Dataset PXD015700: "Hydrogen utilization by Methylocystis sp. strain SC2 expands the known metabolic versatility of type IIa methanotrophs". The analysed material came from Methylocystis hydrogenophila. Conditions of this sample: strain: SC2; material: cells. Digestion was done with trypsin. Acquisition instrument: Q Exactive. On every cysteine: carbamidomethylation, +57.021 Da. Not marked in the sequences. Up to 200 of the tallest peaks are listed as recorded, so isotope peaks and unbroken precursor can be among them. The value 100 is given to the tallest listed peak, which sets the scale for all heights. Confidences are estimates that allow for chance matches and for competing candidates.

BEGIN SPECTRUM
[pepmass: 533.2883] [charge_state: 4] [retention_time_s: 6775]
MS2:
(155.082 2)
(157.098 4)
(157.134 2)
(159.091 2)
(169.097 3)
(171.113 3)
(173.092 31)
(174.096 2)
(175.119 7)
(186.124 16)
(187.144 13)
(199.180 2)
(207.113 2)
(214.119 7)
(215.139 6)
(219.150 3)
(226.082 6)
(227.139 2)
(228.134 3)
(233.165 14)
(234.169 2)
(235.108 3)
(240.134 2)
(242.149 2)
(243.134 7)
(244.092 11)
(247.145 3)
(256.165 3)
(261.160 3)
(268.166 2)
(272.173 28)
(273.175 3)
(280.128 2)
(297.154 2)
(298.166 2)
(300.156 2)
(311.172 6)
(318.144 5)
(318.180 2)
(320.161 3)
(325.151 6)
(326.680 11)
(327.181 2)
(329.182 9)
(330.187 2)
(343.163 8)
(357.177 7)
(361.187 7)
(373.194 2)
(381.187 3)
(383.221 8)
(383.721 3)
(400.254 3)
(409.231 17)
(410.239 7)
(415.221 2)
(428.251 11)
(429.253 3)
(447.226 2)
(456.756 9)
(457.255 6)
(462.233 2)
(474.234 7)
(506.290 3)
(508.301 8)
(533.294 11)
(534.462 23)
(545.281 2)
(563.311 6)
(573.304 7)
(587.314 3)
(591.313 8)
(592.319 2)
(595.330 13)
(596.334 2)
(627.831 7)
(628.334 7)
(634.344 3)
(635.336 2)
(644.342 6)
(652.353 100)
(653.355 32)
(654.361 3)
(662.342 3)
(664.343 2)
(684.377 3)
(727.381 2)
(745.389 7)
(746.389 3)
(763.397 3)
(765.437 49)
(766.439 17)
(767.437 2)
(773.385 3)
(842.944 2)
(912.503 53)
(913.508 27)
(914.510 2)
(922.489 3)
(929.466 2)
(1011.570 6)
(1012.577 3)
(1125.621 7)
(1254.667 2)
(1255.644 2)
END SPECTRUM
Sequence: TAVGVYATLENVFLGSVHPR 99%
Elemental formula: C97H152N26O28 | Matched intensity: 87% | Order not fixed by the main ion series: T1-A2, V3-G4, A7-T8
Assigned peaks:
ion	m/z
y_6	652.353
y_8	912.503
y_7	765.437
y_6 iso1	653.355
b_2	173.092
y_2	272.173
y_8 iso1	913.508
y_7 iso1	766.439
y_3	409.231
internal NV-CO	186.124
internal FL-CO	233.165
y_5	595.330
internal TL-CO	187.144
b_5	428.251
internal EN	244.092
y_6++	326.680
y_8++	456.756
b_4	329.182
y_4	508.301
y_7++	383.221
internal ENV	343.163
b_6	591.313
b_8-H2O	745.389
y_11++ iso1	628.334
internal LE	243.134
internal NV	214.119
y_10	1125.621
b_6-H2O	573.304
internal NVF	361.187
internal LEN	357.177
y_1	175.119
y_11++	627.831
y_8++ iso1	457.255
internal TL	215.139
b_7-H2O	644.342
y_9	1011.570
internal ENV-H2O	325.151
internal EN-H2O	226.082
b_4-H2O	311.172
y_10++	563.311
internal VG	157.098
y_7++ iso1	383.721
y_6 iso2	654.361
y_6-H2O	634.344
internal VF-CO	219.150
y_12++	684.377
internal VGV	256.165
a_5	400.254
internal YA	235.108
internal AVG	228.134
b_8-H2O iso1	746.389
internal AV	171.113
internal FL	261.160
y_9 iso1	1012.577
y_9++	506.290
internal GVY	320.161
y_2 iso1	273.175
b_5 iso1	429.253
internal VF	247.145
b_8	763.397
internal GSVH	381.187
y_11	1254.667
y_8 iso2	914.510
y_5 iso1	596.334
internal YA-CO	207.113
b_2-H2O	155.082
y_6++ iso1	327.181
internal FLG	318.180
y_7 iso2	767.437
y_15-H2O++	842.944
internal ATLE	415.221
b_6 iso1	592.319
internal FL-CO iso1	234.169
b_4 iso1	330.187
b_2 iso1	174.096
y_5++	298.166